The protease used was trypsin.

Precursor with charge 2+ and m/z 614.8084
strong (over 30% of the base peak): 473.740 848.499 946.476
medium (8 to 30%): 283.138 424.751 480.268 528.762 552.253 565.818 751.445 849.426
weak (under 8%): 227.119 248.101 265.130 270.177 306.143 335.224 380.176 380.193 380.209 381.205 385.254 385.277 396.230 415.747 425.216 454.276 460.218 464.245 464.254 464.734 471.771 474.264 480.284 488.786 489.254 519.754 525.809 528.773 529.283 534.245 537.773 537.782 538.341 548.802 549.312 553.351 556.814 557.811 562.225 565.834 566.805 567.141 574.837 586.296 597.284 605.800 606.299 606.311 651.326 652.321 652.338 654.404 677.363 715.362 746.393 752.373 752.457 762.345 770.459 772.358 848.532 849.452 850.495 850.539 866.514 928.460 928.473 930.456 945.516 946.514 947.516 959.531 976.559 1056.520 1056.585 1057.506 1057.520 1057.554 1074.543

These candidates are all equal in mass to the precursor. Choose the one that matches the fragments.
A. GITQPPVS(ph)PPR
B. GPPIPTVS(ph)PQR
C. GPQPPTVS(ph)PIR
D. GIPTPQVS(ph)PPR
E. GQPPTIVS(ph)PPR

The answer is C, GPQPPTVS(ph)PIR. Ion types: b and y; matched: 1 for A, 4 for B, 14 for C, 1 for D and 7 for E.

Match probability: 0.99
Interpreted peaks:
y8	946.48
y8(2+)	473.74
y8-H3PO4	848.50
y7	849.43
precursor-H3PO4(2+)	565.82
y8-H3PO4(2+)	424.75
y4	552.25
y7-H3PO4	751.45
b3	283.14
y9-H2O(2+)	528.76
y3	385.25
b4	380.19
y6	752.37
y9-NH3	1057.51
y4-H3PO4	454.28
precursor-NH3(2+)	606.30
y10(2+)	586.30
y9-H3PO4	976.56
b7	677.36
y9	1074.54
int(PPTVS(ph))	562.23
y4-H2O	534.25
y9(2+)	537.77
y7(2+)	425.22
y8-H2O	928.46
y9-H2O+i	1057.52
y5	651.33
y9-H2O	1056.52
y8-H2O(2+)	464.73
precursor-H2O(2+)	605.80
y6-H3PO4	654.40
b5-NH3	460.22
y5-H3PO4	553.35
y9-H3PO4(2+)	488.79
b8-H3PO4	746.39
b3-H2O	265.13